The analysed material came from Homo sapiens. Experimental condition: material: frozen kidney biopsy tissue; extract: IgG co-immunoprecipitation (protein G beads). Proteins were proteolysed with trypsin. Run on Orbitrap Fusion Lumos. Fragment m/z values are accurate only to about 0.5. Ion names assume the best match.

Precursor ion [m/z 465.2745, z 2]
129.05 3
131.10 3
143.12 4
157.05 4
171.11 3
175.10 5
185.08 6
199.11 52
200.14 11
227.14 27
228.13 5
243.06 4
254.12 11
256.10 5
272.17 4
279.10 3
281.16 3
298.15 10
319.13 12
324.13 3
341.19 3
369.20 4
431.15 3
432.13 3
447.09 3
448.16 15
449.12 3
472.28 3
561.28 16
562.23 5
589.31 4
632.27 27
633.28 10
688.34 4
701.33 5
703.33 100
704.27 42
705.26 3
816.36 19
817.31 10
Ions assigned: 175.10 (y1); 319.13 (y3); 448.16 (y4); 561.28 (y5); 632.27 (y6); 703.33 (y7); 816.36 (y8); 227.14 (b2); 298.15 (b3); 369.20 (b4); 157.05 (y1-18); 431.15 (y4-17); 199.11 (a2); 341.19 (a4); 449.12 (y4 iso1); 562.23 (y5 iso1); 633.28 (y6 iso1); 704.27 (y7 iso1); 817.31 (y8 iso1)
Interpretation: ILAAIEGSR
Confidence in the match: near certain
Modifications: none
Formula: C40H72N12O13
Bond coverage: 7 of 8
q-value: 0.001
Protein match: Exostosin-1 (EXT1, Q16394)
Species: Homo sapiens
Measured neutral mass: 928.534 Da
Stretches of unproven order: G7-S8